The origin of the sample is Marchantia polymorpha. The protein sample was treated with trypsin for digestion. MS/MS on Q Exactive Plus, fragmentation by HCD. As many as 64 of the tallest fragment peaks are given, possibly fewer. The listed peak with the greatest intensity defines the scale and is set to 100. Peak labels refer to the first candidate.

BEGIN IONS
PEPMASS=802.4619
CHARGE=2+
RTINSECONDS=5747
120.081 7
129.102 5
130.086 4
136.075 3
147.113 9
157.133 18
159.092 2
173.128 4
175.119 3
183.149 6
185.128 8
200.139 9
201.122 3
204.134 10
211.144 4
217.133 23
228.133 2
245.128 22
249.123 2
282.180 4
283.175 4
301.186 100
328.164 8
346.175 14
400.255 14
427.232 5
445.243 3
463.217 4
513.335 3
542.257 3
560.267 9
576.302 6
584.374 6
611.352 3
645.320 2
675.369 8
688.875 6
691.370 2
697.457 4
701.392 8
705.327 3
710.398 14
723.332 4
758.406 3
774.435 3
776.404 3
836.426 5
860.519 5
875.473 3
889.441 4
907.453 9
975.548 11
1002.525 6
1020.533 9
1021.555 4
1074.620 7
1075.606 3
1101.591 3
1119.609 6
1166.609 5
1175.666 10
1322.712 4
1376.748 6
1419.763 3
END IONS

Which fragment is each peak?
ion	m/z
y1 +K	147.113
y2 +G	204.134
y3 +P	301.186
y4 +V	400.255
y5 +L	513.335
y6 +A	584.374
y7 +L	697.457
y8 +Y	860.519
y9 +D	975.548
y10 +V	1074.620
y11 +T	1175.666
y13^2+ +PF	710.398
b2 +AL	185.128
b3 +P	282.180
b8	907.453
b9 +L	1020.533
y1-18	129.102
y1-17	130.086
y3-18	283.175
y13-18^2+	701.392
b6-18	611.352
b8-18	889.441
b9-18	1002.525
a2	157.133
internal-TV-28	173.128
internal-LP-28	183.149
internal-TV	201.122
internal-LP	211.144
internal-PF-28	217.133
internal-PF	245.128
internal-FT	249.123
internal-PFT-18	328.164
internal-PFT	346.175
internal-PFTV	445.243
internal-FTVD	463.217
internal-PFTVD	560.267
internal-PFTVDY	723.332
imm(F)	120.081
imm(Y)	136.075

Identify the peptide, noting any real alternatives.
ALPFTVDYLALVPGK, probability 0.99

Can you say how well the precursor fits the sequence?
Theoretical m/z = 802.4583, thus error = +4.4 ppm.